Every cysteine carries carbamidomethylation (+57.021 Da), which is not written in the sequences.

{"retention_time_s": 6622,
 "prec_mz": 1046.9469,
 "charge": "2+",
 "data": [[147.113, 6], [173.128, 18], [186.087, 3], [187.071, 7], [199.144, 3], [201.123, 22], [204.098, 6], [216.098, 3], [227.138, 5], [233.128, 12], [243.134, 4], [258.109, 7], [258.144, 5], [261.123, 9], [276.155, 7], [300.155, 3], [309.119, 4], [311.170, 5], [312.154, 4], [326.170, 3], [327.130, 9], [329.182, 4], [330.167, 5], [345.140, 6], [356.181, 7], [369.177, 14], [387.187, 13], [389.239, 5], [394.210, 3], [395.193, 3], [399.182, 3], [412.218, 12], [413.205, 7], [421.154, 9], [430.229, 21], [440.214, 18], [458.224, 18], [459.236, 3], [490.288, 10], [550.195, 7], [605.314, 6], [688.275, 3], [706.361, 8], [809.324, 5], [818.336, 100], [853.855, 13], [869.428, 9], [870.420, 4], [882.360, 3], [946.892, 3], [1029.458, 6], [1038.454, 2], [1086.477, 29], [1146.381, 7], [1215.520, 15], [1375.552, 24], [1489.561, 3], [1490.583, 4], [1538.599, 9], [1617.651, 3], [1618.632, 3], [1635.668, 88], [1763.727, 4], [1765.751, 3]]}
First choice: SLEGAPYCEGCYTDTLEK, 99%
Molecular formula: C88H133N21O34S2; Calculated monoisotopic mass: 2091.8765 Da; Precursor error: +1.3 ppm; Explained intensity: 82%; Protein: Zyxin (ZYX, Q15942); Residues: 426-443; Organism: Homo sapiens; Precursor neutral mass: 2091.879 Da; Residues whose order the peaks leave open: S1-L2, P6-Y7
Peak labels: 818.336 y13++ | 1635.668 y13 | 1086.477 y9 | 1375.552 y11 | 201.123 b2 | 430.229 a5 | 440.214 b5-H2O | 458.224 b5 | 173.128 a2 | 1215.520 y10 | 369.177 b4-H2O | 387.187 b4 | 853.855 y14++ | 233.128 int PY-CO | 490.288 y4 | 421.154 int PYC | 869.428 y7 | 261.123 int PY | 706.361 y6 | 276.155 y2 | 258.109 int EGA | 187.071 int EG | 550.195 int PYCE | 605.314 y5 | 1029.458 y8 | 147.113 y1 | 258.144 y2-H2O | 330.167 b3 | 809.324 y13-H2O++ | 389.239 y3 | 312.154 b3-H2O | 243.134 int LE | 1763.727 y15 | 1617.651 y13-H2O | 946.892 y16++ | 688.275 y11++ | 1618.632 y13-NH3 | 882.360 y15++ | 300.155 int LEG

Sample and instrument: Species of origin: Homo sapiens. The sample: material: FFPE prostate tissue; extract: whole cell protein extract; method: super-SILAC spike-in, SAX fractionation, Q Exactive. Peptide fragmentation: HCD.